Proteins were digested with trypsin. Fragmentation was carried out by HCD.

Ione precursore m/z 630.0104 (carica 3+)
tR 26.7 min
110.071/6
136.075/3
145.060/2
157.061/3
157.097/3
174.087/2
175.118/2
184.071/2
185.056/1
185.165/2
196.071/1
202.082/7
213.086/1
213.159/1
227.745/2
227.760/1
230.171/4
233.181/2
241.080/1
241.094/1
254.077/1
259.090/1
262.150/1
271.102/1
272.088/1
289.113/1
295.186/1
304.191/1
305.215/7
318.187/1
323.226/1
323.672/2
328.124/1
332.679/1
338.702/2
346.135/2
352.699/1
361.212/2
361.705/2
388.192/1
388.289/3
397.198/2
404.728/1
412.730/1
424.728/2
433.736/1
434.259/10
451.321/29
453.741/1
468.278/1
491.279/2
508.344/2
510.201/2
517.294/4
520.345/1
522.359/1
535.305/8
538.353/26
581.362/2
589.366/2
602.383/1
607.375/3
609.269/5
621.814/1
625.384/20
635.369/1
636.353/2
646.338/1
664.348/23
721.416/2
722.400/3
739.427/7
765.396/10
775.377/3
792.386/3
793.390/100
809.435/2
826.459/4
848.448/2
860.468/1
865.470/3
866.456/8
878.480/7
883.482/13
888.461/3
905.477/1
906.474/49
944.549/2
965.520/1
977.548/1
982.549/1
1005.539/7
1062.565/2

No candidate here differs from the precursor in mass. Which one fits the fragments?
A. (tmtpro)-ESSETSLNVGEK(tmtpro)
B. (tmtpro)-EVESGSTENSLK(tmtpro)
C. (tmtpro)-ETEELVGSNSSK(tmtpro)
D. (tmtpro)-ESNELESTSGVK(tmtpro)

Answer: C ((tmtpro)-ETEELVGSNSSK(tmtpro)). b and y ions that find a matching peak: 2 for A, 2 for B, 14 for C and 2 for D.

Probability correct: 99%
Peak annotations: internal GS (145.060); internal VG (157.097); internal SN-CO (174.087); internal SN-H2O (184.071); internal LV-CO (185.165); internal SN (202.082); internal LV (213.159); internal SNS-H2O (271.102); internal SNS (289.113); y3-H2O^2 (304.191); cleaved tag (305.215); internal GSNS (346.135); y4-H2O^2 (361.212); y4-NH3^2 (361.705); y5-H2O^2 (404.728); y6-NH3^2 (433.736); b1 (434.259); y1 (451.321); b2-H2O (517.294); y2-H2O (520.345); b2 (535.305); y2 (538.353); y3-H2O (607.375); y3 (625.384); a3 (636.353); b3-H2O (646.338); b3 (664.348); y4-H2O (721.416); y4-NH3 (722.400); y4 (739.427); a4 (765.396); b4-H2O (775.377); b4 (793.390); y5-NH3 (809.435); y5 (826.459); y6-H2O (865.470); y6-NH3 (866.456); a5 (878.480); y6 (883.482); b5-H2O (888.461); b5 (906.474); y7-NH3 (965.520); a6 (977.548); y7 (982.549); b6 (1005.539); b7 (1062.565)